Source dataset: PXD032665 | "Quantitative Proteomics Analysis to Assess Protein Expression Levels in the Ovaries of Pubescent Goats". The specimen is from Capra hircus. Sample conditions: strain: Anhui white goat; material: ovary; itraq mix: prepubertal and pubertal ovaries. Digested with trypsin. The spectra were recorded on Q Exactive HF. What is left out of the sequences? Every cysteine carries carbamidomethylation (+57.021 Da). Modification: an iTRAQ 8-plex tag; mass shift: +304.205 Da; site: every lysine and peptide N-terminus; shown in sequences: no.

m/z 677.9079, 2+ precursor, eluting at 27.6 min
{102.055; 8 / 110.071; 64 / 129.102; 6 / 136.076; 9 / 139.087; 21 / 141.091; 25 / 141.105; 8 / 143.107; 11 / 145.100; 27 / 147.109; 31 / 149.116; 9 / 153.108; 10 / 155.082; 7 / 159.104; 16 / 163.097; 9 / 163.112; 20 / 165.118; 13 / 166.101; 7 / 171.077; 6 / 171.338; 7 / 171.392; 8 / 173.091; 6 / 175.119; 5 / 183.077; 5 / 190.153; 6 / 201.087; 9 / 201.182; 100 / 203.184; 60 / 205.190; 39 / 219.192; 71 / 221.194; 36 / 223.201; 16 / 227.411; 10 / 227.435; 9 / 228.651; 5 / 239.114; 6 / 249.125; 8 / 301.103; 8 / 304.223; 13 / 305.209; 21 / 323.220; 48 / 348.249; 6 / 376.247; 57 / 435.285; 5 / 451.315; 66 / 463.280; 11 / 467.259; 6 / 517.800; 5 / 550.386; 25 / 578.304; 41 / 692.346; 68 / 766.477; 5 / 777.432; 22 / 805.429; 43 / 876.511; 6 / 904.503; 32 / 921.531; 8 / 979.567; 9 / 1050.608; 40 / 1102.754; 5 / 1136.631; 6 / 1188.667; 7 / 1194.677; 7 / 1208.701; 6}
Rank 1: ASDNLVK (98%)
PTMs: only the fixed ones
Theoretical neutral mass: 1353.8077 Da
Intensity explained: 31%
Precursor neutral mass: 1353.801 Da
Order not shown by the fragments: none
Fragment ions:
intact tag: 305.209
a1: 348.249
b1: 376.247
a2: 435.285
y1: 451.315
b2: 463.280
y2: 550.386
b3: 578.304
b4: 692.346
a5: 777.432
b5: 805.429
b6: 904.503
y6: 979.567